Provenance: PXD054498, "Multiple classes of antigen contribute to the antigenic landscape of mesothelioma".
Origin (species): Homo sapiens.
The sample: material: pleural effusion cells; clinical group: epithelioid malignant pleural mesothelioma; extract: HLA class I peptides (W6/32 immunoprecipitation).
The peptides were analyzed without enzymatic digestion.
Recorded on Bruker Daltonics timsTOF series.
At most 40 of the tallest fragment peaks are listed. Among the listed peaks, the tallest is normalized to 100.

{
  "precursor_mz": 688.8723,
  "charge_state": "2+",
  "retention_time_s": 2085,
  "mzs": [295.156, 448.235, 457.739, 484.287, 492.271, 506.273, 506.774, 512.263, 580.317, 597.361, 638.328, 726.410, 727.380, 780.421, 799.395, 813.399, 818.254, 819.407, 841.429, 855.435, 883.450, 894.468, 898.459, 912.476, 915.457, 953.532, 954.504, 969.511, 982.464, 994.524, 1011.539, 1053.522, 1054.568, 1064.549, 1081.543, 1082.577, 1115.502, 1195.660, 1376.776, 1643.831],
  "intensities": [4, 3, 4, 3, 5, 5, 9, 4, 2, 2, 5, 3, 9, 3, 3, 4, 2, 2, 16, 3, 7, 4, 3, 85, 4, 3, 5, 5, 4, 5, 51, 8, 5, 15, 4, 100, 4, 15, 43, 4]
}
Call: KQVQLEDAVALY
Match confidence: 99%
Other possibilities: none
Calculated monoisotopic mass: 1375.7347 Da; Precursor error: -3.4 ppm; Explained intensity: 67%; Backbone bonds with an ion: 8 of 11; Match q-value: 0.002; Protein match: Ras-related protein Rab-20 (RAB20, Q9NX57); Protein positions: 147-158; Neutral mass: 1375.730 Da; Stretches of unproven order: K1-Q4
Assigned peaks: 484.287 [b4] | 597.361 [b5 +L] | 726.410 [b6 +E] | 841.429 [b7 +D] | 912.476 [b8 +A] | 1011.539 [b9 +V] | 506.273 [b9(2+)] | 1082.577 [b10 +A] | 1195.660 [b11 +L] | 894.468 [b8-H2O] | 448.235 [b8-NH3(2+)] | 994.524 [b9-NH3] | 1064.549 [b10-H2O] | 1054.568 [a10]